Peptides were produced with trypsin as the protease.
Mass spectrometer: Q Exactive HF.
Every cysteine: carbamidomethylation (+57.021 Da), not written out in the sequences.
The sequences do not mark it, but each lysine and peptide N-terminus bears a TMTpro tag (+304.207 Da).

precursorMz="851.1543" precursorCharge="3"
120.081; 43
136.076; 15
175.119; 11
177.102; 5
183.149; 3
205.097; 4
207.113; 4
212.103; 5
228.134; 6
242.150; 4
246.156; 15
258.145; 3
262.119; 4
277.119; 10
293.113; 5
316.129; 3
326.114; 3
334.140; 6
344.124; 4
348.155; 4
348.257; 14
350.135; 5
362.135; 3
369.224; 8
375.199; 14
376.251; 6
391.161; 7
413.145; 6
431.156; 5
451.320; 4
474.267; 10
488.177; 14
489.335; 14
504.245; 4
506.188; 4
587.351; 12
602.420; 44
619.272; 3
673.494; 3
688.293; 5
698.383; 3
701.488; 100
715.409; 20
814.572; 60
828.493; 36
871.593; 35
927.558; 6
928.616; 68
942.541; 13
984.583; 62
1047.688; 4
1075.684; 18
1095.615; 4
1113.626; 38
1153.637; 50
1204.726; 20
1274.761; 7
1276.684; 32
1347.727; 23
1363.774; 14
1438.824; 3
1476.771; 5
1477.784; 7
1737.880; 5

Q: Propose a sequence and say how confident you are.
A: ALLVIGGFEAYEGVLQLVEAR (99%)

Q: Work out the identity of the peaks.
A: 175.12 = y1; 246.16 = y2; 375.20 = y3; 474.27 = y4; 587.35 = y5; 715.41 = y6; 828.49 = y7; 927.56 = y8; 984.58 = y9; 1113.63 = y10; 1276.68 = y11; 1347.73 = y12; 1476.77 = y13; 1737.88 = y16; 376.25 = b1; 489.34 = b2; 602.42 = b3; 701.49 = b4; 814.57 = b5; 871.59 = b6; 928.62 = b7; 1075.68 = b8; 1204.73 = b9; 1438.82 = b11; 698.38 = y6-NH3; 1095.62 = y10-H2O; 348.26 = a1; 673.49 = a4; 1047.69 = a8; 177.10 = GF-CO internal; 205.10 = GF internal; 228.13 = IGG internal; 242.15 = LQ internal; 262.12 = GGF internal; 277.12 = FE internal; 293.11 = YE internal; 316.13 = GFE-H2O internal; 334.14 = GFE internal; 348.16 = FEA internal; 350.14 = YEG internal; 391.16 = GGFE internal; 120.08 = F immonium; 136.08 = Y immonium; 1477.78 = y13 M+1

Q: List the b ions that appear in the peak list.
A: b1, b2, b3, b4, b5, b6, b7, b8, b9 and b11.

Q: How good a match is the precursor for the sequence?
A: The calculated m/z is 851.1533, so the error is +1.1 ppm.

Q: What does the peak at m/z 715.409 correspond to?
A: m/z 715.409, ion y6, the last 6 residues (QLVEAR), charge 1+.